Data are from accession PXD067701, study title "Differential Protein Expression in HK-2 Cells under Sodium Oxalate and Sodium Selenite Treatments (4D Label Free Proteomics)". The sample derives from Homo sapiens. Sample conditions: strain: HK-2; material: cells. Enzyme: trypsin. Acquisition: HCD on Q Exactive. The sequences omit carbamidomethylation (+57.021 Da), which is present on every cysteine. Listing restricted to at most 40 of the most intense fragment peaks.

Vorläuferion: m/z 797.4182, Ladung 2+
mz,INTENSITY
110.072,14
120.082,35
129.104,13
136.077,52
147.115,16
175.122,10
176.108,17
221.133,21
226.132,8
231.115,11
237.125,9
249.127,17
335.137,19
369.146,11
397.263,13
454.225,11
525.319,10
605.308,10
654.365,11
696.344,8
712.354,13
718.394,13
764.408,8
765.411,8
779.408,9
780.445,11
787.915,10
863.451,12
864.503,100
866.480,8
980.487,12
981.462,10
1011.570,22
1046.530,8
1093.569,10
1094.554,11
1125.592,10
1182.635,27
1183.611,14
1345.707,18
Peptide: FTYGNFPLEQHLK
Posterior probability: 99%
Mods: none
Chemical formula: C76H108N18O20
Theoretical neutral mass: 1592.7987 Da
Precursor mass error: +14.5 ppm
Explained intensity: 65%
Cleavages seen: 8 of 12
Protein match: Presequence protease, mitochondrial (PITRM1, Q5JRX3)
Protein positions: 266-278
Organism: Homo sapiens
Precursor neutral mass: 1592.822 Da
Termini: one end was not made by the enzyme
Fragment ions:
mz,ion
147.115,y1
397.263,y3
525.319,y4
654.365,y5
864.503,y7
1011.570,y8
1182.635,y10
1345.707,y11
249.127,b2
129.104,y1-18
231.115,b2-18
221.133,a2
335.137,YGN internal
605.308,PLEQH internal
718.394,PLEQHL internal
110.072,immonium H
120.082,immonium F
136.077,immonium Y